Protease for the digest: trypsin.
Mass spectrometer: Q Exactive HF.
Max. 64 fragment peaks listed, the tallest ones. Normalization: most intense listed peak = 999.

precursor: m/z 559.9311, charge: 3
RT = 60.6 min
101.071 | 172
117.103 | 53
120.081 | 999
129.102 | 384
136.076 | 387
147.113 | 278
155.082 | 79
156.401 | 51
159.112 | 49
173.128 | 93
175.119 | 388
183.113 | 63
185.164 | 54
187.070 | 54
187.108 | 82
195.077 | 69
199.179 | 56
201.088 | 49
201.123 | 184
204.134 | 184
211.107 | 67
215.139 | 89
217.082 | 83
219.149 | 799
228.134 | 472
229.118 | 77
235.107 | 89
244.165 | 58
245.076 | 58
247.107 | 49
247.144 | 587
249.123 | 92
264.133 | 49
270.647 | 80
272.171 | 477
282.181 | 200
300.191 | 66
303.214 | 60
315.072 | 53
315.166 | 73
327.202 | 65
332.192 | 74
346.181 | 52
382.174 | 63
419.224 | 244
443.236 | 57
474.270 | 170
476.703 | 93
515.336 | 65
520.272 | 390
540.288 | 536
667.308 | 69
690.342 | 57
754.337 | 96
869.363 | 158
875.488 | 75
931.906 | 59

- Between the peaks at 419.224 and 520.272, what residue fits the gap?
  A gap of 101.048 fits threonine (T), residue mass 101.048.

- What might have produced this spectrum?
  FVVQYATDSM[Oxidation]TSQGK
How sure: secure
Alternative assignments: none

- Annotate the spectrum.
  y1 (147.113) | y2 (204.134) | y3 (332.192) | y4 (419.224) | y5 (520.272) | y6 (667.308) | y7 (754.337) | y8 (869.363) | b2 (247.144) | b4 (474.270) | y1-H2O (129.102) | y2-NH3 (187.108) | y3-NH3 (315.166) | y7-CH4SO (690.342) | y9-H2O(2+) (476.703) | a2 (219.149) | TD internal (217.082) | VQ internal (228.134) | YA internal (235.107) | VVQ internal (327.202) | immonium Q (101.071) | immonium F (120.081) | immonium Y (136.076)

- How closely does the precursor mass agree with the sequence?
  With a calculated m/z of 559.9311, the error comes to -0.1 ppm.